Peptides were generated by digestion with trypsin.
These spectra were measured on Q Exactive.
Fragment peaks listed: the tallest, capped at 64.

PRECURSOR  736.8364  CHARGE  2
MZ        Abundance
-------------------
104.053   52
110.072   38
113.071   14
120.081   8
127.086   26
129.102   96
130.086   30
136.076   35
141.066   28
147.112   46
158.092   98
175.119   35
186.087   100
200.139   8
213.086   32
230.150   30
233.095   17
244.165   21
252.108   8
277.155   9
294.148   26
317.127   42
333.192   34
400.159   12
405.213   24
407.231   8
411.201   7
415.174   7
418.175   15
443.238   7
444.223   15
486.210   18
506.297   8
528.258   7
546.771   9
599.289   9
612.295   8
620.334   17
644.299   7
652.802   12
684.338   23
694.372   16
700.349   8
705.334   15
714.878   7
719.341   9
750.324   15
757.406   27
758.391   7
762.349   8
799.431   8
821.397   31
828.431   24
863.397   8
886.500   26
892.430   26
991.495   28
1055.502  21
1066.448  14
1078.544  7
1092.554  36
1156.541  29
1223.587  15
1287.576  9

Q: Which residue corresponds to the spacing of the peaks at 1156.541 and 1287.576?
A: Observed difference: 131.035. Matching residue: methionine (M). Residue mass: 131.040.

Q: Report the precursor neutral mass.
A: Take the m/z, subtract 1.00728, multiply what remains by 2, and you get 1471.658 Da.

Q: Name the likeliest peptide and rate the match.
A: NAMTYAHNYLM(+15.99)K
Match confidence: 99%
Competing matches: -

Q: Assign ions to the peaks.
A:
147.112: y1+
294.148: y2+
407.231: y3+
684.338: y5+
821.397: y6+
411.201: y6++
892.430: y7+
1055.502: y8+
528.258: y8++
1156.541: y9+
1287.576: y10+
644.299: y10++
186.087: b2+
317.127: b3+
418.175: b4+
1066.448: b9+
129.102: y1-H2O+
130.086: y1-NH3+
230.150: y2-CH4SO+
506.297: y4-CH4SO+
828.431: y7-CH4SO+
991.495: y8-CH4SO+
1223.587: y10-CH4SO+
612.295: y10-CH4SO++
400.159: b4-H2O+
158.092: a2+
233.095: int MT
252.108: int HN
277.155: int YL
415.174: int HNY
486.210: int YAHN
104.053: immonium M
110.072: immonium H
136.076: immonium Y

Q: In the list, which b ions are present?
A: b2, b3, b4 and b9.

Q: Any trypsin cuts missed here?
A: Missed cleavages: none.

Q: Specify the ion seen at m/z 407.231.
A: You are looking at y3+ at m/z 407.231, which corresponds to the last 3 residues (LMK), charge 1+.